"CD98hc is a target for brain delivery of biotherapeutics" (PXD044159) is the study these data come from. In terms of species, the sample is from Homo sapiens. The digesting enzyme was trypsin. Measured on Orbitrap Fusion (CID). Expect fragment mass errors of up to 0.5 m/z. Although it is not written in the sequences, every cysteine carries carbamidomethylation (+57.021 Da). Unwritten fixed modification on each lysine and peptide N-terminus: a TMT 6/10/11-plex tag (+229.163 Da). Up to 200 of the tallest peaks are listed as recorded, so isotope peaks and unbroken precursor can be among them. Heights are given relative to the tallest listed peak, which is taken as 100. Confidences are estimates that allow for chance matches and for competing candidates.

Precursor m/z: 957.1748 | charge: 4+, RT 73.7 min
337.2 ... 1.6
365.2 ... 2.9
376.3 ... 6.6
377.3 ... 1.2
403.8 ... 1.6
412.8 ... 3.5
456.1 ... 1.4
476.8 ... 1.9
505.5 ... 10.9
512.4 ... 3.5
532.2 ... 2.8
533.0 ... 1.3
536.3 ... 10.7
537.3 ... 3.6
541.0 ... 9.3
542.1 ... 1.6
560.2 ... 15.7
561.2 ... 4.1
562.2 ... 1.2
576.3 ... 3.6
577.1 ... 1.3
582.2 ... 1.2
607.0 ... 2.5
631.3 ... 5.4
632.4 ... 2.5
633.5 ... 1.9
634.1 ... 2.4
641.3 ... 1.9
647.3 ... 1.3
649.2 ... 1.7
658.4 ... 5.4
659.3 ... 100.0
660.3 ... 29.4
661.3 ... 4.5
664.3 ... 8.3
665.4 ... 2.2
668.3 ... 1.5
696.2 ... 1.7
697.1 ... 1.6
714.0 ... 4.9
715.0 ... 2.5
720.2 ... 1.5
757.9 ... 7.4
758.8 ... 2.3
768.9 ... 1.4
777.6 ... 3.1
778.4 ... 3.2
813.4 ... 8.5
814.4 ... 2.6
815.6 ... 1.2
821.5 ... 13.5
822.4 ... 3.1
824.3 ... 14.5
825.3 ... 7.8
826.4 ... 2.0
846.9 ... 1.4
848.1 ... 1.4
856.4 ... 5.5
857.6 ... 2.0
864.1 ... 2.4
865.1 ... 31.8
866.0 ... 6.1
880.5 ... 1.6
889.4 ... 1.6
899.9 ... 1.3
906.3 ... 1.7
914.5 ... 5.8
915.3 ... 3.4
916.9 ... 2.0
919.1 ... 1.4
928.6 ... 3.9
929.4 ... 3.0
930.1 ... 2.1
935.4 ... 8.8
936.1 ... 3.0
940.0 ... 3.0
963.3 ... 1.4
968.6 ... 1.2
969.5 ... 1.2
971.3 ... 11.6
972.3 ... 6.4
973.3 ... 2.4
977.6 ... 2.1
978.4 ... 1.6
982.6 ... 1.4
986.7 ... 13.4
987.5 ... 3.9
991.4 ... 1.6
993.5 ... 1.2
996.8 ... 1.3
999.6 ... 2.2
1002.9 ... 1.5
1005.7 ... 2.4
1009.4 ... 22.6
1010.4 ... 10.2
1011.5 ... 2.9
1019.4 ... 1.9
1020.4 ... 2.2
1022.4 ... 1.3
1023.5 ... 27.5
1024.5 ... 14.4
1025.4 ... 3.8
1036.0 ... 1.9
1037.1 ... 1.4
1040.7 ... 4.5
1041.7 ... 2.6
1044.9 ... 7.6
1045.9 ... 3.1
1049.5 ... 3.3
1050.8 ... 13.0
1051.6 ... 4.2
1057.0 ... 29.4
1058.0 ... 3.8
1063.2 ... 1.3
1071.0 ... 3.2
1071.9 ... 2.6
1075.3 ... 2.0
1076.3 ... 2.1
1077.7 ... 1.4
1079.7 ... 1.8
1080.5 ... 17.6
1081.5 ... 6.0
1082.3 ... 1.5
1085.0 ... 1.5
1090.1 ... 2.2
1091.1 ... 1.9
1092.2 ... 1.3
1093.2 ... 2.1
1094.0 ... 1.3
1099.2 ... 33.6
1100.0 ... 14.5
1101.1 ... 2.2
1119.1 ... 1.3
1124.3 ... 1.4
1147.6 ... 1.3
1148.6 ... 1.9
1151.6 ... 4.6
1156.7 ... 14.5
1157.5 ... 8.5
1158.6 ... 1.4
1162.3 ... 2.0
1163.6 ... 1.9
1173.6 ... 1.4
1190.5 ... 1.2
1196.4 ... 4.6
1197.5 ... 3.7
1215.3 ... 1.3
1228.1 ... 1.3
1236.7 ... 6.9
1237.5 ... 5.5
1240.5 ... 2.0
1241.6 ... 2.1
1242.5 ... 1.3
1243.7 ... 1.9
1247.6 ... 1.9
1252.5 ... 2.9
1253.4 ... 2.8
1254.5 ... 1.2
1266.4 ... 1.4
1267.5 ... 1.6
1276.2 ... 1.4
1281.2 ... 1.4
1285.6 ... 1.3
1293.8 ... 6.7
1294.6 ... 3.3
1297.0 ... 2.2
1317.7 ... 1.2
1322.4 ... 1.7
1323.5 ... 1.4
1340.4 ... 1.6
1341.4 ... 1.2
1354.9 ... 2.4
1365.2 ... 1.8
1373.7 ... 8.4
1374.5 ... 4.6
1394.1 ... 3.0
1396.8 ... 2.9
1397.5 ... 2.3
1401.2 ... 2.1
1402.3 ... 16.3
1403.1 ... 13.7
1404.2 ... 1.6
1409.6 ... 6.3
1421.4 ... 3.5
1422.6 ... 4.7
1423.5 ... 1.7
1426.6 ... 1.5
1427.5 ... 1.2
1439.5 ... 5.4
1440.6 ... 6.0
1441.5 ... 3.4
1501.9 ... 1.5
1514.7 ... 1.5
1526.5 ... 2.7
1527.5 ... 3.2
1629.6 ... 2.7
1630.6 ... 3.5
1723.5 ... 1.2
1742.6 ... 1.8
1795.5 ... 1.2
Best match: DSQVPGPIGCNCDPQGSVSSQCDAAGQCQCK (confidence 99%)
Modified residues: only the fixed ones
Precursor error: +0.4 ppm
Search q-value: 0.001
Protein: Basement membrane-specific heparan sulfate proteoglycan core protein (HSPG2, P98160)
Residues: 1266-1296
Order not shown by the fragments: D1-Q3, P5-G6, P7-I8, G9-C10, N11-C12, G16-V18, S20-D23, G26-Q27
Annotation: 376.3: y1, 377.3: y1 isotope, 505.5: y6++, 536.3: y2, 537.3: y2 isotope, 541.0: y7++ or b9++, 560.2: b3, 561.2: b3 isotope, 659.3: b4, 660.3: b4 isotope, 664.3: y3, 665.4: y3 isotope, 813.4: b6, 814.4: b6 isotope, 821.5: y12++, 824.3: y4, 825.3: y4 isotope, 865.1: y13++, 935.4: y5-NH3, 986.7: y16++, 1009.4: y6, 1010.4: y6 isotope, 1023.5: b8, 1024.5: b8 isotope, 1049.5: b18++, 1050.8: y17++, 1080.5: y7, 1081.5: y7 isotope, 1099.2: y18++, 1151.6: y8, 1156.7: y19++, 1240.5: b10, 1373.7: b24++ or y22++, 1402.3: y23++